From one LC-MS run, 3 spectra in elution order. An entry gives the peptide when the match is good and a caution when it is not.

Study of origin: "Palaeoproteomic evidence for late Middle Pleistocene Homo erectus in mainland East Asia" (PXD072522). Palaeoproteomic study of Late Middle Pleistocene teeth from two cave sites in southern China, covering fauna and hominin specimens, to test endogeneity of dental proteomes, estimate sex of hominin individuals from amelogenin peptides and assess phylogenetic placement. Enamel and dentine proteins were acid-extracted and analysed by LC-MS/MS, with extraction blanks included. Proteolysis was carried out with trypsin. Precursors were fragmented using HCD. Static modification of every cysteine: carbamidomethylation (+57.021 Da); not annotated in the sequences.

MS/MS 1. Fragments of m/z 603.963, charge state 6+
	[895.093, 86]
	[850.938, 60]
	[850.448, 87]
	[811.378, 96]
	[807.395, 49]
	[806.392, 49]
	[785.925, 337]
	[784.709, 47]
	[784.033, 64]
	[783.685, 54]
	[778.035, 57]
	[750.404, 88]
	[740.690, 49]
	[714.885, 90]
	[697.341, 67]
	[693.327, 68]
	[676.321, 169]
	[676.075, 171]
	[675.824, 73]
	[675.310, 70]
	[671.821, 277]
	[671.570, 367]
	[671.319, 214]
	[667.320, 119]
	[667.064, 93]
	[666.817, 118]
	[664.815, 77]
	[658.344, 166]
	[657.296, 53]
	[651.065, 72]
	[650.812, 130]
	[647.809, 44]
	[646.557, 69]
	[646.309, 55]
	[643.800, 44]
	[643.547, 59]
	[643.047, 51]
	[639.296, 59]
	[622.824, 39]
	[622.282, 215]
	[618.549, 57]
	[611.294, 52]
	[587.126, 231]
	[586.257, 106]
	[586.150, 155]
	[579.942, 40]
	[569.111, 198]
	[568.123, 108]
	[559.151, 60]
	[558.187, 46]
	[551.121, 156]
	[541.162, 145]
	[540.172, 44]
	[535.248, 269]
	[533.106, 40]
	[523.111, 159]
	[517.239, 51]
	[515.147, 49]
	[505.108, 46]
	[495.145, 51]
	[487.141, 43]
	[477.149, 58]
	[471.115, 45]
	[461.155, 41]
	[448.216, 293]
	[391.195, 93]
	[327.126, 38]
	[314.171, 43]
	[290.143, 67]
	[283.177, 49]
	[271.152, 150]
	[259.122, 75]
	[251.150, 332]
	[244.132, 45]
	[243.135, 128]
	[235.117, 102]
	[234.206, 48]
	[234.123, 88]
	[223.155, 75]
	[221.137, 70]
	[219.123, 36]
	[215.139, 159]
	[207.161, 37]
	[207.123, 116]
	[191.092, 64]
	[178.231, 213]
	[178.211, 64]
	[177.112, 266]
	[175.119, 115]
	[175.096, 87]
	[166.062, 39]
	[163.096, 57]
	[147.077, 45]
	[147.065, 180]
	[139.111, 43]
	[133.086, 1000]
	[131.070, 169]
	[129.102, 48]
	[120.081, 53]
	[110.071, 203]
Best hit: LHTFESHKDEIFQVHWSPHNETILASSGTDR [90%]
Molecular formula: C160H236N46O51
Identified fragments: {"y1 +R": 175.119, "y2 +D": 290.143, "y3 +T": 391.195, "y4 +G": 448.216, "y5 +S": 535.248, "y6 +S": 622.282, "y7 +A": 693.327, "y8 +L": 806.392, "b2 +LH": 251.150, "y5-H2O": 517.239, "y5-H2O 2+": 259.122, "y7-H2O": 675.310, "b6-H2O": 697.341, "a2": 223.155, "Imm-H": 110.071, "Imm-F": 120.081, "y8 isotope": 807.395}

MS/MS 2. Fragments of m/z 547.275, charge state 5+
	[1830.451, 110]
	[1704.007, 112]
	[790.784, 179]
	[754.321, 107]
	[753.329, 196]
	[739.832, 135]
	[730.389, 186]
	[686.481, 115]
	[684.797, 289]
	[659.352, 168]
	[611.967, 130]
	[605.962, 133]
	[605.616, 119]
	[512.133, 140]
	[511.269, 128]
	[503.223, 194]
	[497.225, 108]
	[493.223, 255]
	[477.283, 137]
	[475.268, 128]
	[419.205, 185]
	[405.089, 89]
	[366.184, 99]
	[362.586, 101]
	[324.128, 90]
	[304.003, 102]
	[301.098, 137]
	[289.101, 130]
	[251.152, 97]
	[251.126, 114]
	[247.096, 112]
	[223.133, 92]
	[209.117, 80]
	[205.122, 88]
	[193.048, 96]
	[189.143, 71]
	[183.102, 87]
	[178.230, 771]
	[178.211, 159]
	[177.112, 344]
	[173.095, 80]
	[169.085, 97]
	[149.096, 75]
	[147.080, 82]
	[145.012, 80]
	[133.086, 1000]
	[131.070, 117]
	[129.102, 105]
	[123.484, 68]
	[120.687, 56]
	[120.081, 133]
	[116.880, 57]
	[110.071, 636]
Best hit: RFDHM[Oxidation]QQHSGQHLITAVADHLFK [60%]
Identified fragments: {"y5": 659.352, "y6 +A": 730.389, "b3 +RFD": 419.205, "b11 2+": 684.797, "b12 2+ +H": 753.329, "y1-H2O": 129.102, "Imm-H": 110.071, "Imm-F": 120.081}

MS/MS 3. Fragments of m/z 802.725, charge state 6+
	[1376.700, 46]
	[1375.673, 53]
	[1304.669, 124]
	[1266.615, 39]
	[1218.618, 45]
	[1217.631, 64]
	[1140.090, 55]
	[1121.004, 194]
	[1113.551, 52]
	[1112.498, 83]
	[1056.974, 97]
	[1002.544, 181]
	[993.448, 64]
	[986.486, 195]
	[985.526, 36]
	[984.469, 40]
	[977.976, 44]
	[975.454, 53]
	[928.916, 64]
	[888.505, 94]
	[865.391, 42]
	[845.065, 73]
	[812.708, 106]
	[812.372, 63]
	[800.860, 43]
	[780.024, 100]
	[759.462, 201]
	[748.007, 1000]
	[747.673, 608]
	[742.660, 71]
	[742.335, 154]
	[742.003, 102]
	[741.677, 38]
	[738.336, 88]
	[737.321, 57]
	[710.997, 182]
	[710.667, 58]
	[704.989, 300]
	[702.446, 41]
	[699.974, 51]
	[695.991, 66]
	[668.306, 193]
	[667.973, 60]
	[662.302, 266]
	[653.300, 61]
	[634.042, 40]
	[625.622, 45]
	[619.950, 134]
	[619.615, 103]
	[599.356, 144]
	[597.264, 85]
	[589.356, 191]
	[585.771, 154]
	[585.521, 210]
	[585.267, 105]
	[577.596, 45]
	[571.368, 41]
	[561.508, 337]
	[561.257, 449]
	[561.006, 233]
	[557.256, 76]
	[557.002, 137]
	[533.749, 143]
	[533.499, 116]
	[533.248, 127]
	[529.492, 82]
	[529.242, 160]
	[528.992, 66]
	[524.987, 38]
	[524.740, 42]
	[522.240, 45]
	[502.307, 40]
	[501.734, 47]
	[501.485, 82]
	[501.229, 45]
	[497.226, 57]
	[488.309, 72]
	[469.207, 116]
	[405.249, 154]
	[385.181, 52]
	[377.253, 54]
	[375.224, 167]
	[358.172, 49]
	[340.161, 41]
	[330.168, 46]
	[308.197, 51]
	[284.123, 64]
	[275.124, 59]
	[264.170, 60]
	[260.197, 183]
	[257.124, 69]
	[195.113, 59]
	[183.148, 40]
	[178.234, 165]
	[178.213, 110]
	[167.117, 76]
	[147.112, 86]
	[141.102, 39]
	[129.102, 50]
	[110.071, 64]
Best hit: EGNSSQNWQRFYQLTKLLDSM[Oxidation]HEVVENLLNYCFQTFLDK [55%] / SLCPWVSYLPQPYAELEEVSSHVGKVFM[Oxidation]ARNYEFLAYEASK [15%]
Identified fragments under the best match: {"y1 +K": 147.112, "y3 +LD": 375.224, "y10 2+": 668.306, "b16 2+": 984.469, "y1-H2O": 129.102, "b10-H2O 2+": 585.267, "b16-H2O 2+": 975.454, "Imm-H": 110.071}